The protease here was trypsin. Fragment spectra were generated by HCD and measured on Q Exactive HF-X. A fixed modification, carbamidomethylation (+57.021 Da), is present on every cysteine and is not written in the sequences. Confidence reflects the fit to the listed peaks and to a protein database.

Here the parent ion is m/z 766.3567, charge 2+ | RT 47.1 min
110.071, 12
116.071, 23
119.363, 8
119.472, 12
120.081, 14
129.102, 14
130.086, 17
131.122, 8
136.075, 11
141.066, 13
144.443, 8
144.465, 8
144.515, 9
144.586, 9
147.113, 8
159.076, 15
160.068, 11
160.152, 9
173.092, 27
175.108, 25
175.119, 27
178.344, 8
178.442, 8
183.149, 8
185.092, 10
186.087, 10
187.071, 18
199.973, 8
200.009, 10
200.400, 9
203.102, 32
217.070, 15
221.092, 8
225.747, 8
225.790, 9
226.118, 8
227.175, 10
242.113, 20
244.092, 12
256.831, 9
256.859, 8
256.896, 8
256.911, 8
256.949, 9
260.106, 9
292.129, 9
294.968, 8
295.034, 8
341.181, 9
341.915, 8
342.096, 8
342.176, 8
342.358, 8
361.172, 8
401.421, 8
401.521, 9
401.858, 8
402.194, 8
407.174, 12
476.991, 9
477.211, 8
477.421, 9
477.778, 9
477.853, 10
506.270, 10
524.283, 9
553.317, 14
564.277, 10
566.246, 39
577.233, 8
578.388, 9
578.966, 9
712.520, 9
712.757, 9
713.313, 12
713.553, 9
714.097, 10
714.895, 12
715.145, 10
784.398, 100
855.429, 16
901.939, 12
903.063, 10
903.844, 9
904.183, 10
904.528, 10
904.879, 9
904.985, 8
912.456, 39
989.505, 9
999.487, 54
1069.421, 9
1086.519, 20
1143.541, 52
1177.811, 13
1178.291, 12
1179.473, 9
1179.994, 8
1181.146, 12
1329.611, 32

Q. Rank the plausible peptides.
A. TTGEGSSGAPYTTFR (confidence 99%)

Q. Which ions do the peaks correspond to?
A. immonium F at 120.081, immonium Y at 136.075, a2 at 175.108, y1 at 175.119, b2-H2O at 185.092, b2 at 203.102, GAP internal at 226.118, b3-H2O at 242.113, GEG internal at 244.092, y4-H2O at 506.270, y4 at 524.283, y6 at 784.398, y7 at 855.429, y8 at 912.456, y9 at 999.487, y10 at 1086.519, y11 at 1143.541, y13 at 1329.611

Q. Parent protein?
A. Uncharacterized conserved protein, contains RCC1 domain (A0A0F7SQB7), residues 348 to 362.